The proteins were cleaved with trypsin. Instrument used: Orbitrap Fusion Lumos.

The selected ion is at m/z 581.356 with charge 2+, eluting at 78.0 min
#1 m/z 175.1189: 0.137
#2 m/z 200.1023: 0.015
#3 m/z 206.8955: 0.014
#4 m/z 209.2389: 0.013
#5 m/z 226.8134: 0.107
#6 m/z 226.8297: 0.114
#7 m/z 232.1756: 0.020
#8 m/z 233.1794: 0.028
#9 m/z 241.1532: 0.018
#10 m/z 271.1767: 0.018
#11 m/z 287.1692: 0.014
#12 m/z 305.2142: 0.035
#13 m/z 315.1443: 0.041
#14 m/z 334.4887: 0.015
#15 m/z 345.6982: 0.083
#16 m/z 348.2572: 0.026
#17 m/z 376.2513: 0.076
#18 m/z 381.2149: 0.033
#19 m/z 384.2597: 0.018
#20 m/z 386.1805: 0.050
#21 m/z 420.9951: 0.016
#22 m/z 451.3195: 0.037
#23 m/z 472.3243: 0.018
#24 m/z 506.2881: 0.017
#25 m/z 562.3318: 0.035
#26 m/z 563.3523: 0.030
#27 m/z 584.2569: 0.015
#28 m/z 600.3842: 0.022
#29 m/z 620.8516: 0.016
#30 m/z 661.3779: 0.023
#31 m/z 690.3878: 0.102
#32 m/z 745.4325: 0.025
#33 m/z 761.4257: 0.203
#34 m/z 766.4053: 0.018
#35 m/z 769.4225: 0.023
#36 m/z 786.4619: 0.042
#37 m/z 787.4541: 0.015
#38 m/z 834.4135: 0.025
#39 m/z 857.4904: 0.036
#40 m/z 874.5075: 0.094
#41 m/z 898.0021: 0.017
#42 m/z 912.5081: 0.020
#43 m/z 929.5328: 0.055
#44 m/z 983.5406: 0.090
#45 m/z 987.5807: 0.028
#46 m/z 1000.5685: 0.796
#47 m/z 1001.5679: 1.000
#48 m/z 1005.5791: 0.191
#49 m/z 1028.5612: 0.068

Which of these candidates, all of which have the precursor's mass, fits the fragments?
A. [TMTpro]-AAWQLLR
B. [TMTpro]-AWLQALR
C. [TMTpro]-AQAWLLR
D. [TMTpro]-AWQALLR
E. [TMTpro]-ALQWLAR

Answer: D

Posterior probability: 99%
Assigned peaks:
175.1189: y1
271.1767: y2-NH3
305.2142: intact tag
348.2572: a1
376.2513: b1
384.2597: y3-NH3
386.1805: internal WQA
472.3243: y4
562.3318: b2
600.3842: y5
690.3878: b3
761.4257: b4
786.4619: y6
857.4904: b5-NH3
874.5075: b5